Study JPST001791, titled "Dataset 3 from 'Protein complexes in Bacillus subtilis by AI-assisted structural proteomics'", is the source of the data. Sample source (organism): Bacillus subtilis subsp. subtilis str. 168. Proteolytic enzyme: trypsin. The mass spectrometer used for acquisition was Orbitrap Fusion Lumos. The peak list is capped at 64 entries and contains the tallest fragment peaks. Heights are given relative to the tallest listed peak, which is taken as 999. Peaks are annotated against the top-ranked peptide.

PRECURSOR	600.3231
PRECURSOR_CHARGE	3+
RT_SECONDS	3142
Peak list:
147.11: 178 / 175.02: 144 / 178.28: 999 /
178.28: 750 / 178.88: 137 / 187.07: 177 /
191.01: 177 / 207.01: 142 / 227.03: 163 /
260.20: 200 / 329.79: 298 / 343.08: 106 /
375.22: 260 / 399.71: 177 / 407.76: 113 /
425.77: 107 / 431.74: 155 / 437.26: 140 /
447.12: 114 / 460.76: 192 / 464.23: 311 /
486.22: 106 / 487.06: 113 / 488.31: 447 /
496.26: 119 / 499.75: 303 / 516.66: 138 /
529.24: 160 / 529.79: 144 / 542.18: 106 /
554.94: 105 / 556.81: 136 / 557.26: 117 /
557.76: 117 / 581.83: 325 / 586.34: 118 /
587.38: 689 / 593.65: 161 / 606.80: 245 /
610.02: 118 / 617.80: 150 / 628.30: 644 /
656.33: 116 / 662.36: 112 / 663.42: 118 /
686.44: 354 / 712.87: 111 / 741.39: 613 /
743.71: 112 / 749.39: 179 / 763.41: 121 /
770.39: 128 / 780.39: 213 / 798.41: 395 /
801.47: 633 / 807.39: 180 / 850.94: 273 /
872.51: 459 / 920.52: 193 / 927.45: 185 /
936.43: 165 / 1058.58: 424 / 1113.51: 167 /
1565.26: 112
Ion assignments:
mz,ion
147.11,y1
260.20,y2
375.22,y3
488.31,y4
587.38,y5
686.44,y6
801.47,y7
872.51,y8
1058.58,y10
529.79,y10 2+
586.34,y11 2+
529.24,b4
628.30,b5
741.39,b6
798.41,b7
399.71,b7 2+
927.45,b8
464.23,b8 2+
499.75,b9 2+
1113.51,b10
557.26,b10 2+
606.80,b11 2+
656.33,b12 2+
712.87,b13 2+
770.39,b14 2+
187.07,internal GE
557.76,b10 2+ isotope
Peptide: NREEVLGEADVVLDIK
Posterior probability: 99%
Lower-ranked matches: none
Elemental formula: C77H131N21O28
Theoretical neutral mass: 1797.9472 Da
Share of listed intensity explained: 53%
Cleavages seen: 12 of 15
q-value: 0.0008
Organism: Bacillus subtilis
Precursor neutral mass: 1797.947 Da
Order not fixed by the main ion series: N1-E4